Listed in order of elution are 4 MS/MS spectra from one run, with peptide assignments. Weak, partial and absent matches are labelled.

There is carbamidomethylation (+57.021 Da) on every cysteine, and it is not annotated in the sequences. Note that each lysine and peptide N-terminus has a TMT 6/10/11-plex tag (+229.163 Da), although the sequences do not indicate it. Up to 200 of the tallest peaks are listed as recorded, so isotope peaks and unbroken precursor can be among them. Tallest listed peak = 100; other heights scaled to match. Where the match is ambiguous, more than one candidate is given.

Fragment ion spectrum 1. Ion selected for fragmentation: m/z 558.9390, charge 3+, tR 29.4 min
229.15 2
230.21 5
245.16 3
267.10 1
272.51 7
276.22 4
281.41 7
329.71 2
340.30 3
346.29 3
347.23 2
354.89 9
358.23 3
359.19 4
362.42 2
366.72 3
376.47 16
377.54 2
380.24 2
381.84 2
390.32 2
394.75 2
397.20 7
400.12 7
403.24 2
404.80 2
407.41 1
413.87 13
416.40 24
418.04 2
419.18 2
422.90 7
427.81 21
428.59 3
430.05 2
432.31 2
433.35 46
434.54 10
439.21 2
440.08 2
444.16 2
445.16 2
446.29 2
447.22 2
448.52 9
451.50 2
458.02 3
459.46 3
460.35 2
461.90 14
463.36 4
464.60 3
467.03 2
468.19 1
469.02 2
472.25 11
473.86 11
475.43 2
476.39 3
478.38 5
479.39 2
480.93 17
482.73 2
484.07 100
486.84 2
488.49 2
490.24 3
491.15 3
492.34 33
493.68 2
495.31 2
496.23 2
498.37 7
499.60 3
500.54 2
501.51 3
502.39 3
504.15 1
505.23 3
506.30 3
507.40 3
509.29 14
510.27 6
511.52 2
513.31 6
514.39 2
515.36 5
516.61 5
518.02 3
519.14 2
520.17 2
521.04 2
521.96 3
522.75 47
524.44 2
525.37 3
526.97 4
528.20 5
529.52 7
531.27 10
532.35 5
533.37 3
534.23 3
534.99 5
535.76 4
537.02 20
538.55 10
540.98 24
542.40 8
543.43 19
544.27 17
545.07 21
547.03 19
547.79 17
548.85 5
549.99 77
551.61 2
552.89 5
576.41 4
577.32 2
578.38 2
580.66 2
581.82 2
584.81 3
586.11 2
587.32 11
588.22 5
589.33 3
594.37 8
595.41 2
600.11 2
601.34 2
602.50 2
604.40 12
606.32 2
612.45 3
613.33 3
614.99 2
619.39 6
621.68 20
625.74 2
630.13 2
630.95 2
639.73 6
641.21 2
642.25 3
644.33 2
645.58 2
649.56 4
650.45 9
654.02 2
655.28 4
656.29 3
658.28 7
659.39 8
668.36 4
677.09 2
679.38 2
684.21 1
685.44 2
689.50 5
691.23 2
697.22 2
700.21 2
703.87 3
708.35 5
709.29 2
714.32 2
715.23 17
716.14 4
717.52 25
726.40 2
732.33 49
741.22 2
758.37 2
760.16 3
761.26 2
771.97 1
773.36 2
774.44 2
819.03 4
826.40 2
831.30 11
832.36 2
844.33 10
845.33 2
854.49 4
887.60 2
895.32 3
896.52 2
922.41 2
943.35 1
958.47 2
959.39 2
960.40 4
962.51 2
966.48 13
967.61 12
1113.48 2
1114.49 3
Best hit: MEEIVEGCTGALH (highly likely)
Monoisotopic mass: 1673.7956 Da; Precursor error: -0.2 ppm
Fragment annotation: {"340.30": "y3", "397.20": "y4", "413.87": "y8-H2O^2", "416.40": "b5^2", "472.25": "y9^2 or b2-H2O", "480.93": "b6^2", "490.24": "b2", "509.29": "b7^2", "619.39": "b3", "659.39": "b10-H2O^2", "715.23": "y7", "716.14": "y7+i", "732.33": "b4", "831.30": "b5", "832.36": "b5+i", "844.33": "y8", "845.33": "y8+i", "960.40": "b6"}

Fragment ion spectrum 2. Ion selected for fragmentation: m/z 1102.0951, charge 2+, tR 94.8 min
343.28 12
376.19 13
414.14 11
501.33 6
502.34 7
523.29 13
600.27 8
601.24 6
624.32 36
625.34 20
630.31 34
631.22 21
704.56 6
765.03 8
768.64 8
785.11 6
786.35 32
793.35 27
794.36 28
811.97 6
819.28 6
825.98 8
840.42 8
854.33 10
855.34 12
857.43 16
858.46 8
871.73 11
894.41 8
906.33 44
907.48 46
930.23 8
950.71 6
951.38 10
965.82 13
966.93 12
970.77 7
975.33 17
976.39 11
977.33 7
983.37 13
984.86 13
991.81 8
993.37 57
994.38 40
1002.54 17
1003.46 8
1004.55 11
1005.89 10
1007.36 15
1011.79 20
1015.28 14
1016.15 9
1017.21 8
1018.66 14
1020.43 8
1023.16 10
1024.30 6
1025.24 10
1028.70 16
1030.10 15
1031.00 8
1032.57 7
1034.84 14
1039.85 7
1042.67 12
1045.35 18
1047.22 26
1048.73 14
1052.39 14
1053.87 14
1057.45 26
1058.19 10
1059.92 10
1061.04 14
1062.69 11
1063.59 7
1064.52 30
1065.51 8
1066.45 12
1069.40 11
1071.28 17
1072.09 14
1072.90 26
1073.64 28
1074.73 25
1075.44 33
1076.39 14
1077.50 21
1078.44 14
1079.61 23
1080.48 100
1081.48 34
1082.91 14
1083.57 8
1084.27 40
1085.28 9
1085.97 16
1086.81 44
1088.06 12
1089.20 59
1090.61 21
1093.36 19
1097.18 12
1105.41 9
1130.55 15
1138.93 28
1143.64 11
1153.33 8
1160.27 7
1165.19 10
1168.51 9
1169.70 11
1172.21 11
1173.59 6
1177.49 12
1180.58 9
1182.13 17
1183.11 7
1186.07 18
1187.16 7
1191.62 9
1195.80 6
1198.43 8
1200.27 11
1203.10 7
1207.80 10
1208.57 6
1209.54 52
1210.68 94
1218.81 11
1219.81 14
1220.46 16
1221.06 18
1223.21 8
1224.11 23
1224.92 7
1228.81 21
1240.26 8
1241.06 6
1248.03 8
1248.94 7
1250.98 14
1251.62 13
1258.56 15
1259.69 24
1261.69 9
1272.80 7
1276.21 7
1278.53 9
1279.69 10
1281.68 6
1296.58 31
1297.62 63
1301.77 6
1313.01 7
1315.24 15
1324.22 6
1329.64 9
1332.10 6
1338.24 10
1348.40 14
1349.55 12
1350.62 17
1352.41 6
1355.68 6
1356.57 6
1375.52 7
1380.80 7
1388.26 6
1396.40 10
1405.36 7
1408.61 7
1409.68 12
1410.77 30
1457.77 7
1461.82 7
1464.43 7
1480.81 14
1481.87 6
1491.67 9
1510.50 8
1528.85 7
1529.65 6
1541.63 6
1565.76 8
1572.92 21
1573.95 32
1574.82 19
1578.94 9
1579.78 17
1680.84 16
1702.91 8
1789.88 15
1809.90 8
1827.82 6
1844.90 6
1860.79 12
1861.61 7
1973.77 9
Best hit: LASEYLSPEEMVTFK picked at isotope +1 (almost certain)
Monoisotopic mass: 2201.1696 Da
Fragment annotation: {"343.28": "b1", "376.19": "y1", "414.14": "b2", "501.33": "b3", "523.29": "y2", "624.32": "y3", "625.34": "y3+i", "630.31": "b4", "793.35": "b5", "854.33": "y5", "906.33": "b6", "983.37": "y6", "993.37": "b7", "994.38": "b7+i", "1090.61": "b8", "1209.54": "y8", "1278.53": "y9-H2O", "1296.58": "y9", "1409.68": "y10"}

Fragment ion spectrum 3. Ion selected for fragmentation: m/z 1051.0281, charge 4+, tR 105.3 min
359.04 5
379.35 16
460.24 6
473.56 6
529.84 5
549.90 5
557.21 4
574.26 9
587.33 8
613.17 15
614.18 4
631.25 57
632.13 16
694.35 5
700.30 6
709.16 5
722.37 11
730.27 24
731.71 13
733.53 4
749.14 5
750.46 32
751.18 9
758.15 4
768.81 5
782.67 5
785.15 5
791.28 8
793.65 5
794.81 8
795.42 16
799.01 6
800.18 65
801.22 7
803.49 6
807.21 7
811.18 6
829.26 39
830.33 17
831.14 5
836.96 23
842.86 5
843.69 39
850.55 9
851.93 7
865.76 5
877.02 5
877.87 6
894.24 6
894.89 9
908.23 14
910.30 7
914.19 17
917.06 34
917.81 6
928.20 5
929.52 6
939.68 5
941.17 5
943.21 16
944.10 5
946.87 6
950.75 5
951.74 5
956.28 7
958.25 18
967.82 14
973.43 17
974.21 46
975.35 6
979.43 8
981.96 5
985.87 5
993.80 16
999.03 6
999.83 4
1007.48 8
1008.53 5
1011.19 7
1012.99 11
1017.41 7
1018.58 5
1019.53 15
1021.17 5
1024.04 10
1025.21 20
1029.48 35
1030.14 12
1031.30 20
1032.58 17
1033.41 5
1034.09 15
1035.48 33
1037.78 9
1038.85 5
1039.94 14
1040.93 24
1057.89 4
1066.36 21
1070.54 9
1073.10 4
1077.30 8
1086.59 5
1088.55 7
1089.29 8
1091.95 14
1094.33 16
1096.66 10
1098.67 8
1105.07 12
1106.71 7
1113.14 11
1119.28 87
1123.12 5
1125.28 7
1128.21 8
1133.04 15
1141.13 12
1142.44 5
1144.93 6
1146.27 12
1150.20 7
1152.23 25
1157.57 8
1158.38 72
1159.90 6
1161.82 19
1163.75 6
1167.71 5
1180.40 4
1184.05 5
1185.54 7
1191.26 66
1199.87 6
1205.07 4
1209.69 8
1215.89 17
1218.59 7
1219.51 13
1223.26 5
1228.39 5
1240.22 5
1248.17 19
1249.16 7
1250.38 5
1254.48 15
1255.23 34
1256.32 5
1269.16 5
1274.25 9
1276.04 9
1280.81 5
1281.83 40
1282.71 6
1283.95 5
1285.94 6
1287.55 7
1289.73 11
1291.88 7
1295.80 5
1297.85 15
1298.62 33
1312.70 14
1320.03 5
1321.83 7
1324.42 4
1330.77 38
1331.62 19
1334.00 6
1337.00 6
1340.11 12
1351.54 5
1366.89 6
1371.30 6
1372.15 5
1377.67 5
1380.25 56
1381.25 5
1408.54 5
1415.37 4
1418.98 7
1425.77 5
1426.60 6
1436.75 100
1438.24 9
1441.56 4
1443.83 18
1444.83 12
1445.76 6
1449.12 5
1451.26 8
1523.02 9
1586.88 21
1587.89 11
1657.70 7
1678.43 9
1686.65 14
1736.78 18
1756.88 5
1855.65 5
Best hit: LGKPEDCAGIVSFLCSEDASYIN[Deamidated]GETVVVGGGTPSR (highly likely)
Monoisotopic mass: 4200.0761 Da; Precursor error: +1.7 ppm
Fragment annotation: {"359.04": "y3", "379.35": "b3^2", "460.24": "y4", "574.26": "y6", "613.17": "y7-H2O", "631.25": "y7", "632.13": "y7+i", "722.37": "y15^2", "730.27": "y8", "750.46": "b10^2", "800.18": "b11^2", "829.26": "y9", "830.33": "y9+i", "843.69": "b12^2", "917.06": "b13^2", "973.43": "b14^2", "1029.48": "y11", "1070.54": "a6", "1098.67": "b6", "1158.38": "y12", "1161.82": "b17^2", "1219.51": "b18^2", "1254.48": "b19^2", "1298.62": "b20^2", "1312.70": "b8-NH3 or y14-H2O", "1330.77": "y14", "1331.62": "y14+i", "1436.75": "y28^2", "1443.83": "y15", "1444.83": "y15+i", "1586.88": "b25^2", "1686.65": "b27^2", "1736.78": "b28^2"}

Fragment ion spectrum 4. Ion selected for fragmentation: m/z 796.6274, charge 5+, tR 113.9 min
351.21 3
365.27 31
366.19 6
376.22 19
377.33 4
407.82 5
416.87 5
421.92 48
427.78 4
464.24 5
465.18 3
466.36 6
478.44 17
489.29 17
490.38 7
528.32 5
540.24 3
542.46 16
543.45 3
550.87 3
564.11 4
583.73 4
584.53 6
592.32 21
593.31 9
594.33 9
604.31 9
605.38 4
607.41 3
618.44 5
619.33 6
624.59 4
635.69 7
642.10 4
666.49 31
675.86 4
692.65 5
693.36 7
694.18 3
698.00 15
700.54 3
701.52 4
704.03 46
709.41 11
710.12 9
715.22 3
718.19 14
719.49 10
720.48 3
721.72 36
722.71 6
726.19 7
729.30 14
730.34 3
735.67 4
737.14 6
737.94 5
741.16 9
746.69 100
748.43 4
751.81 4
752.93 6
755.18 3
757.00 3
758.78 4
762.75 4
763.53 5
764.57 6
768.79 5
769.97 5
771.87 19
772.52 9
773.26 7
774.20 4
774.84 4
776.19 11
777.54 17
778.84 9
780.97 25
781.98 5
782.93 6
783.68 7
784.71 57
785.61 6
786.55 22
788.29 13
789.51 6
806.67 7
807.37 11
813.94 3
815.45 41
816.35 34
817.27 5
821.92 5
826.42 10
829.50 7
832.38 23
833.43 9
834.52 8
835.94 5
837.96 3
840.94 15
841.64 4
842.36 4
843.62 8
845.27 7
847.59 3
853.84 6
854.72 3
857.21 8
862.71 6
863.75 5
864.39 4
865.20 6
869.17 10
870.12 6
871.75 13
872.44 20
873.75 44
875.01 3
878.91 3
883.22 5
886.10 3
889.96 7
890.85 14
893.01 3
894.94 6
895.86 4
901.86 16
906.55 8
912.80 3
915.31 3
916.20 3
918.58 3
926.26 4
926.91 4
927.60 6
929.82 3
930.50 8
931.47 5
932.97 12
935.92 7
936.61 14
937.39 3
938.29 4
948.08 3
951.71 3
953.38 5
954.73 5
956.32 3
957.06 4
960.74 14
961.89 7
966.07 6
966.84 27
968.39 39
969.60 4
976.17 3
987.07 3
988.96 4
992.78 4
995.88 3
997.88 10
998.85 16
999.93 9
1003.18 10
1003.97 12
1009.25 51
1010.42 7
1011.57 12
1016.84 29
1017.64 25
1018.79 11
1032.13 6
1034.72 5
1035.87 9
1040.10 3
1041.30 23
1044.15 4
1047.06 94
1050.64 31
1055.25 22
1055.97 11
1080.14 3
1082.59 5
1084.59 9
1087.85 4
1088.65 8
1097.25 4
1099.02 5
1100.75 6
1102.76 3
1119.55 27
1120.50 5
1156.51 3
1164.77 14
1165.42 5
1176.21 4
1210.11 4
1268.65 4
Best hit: not identified

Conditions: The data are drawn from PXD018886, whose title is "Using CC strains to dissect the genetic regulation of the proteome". The specimen is from Mus musculus. Liver proteomes from male and female mice of 58 Collaborative Cross inbred strains were profiled to study genetic and sex regulation of protein abundance and map protein QTLs. Samples were multiplexed in twelve TMT11plex sets with a pooled reference channel, each fractionated before LC-MS/MS. Conditions of this sample: material: liver; strain: Collaborative Cross inbred strains (mixed); mixed: 10 Collaborative Cross mice of both sexes plus pooled reference channel. Digestion protease: trypsin. The fragmentation method was CID, and the measurements were made on Orbitrap Fusion Lumos. Fragment tolerance: 0.5 m/z.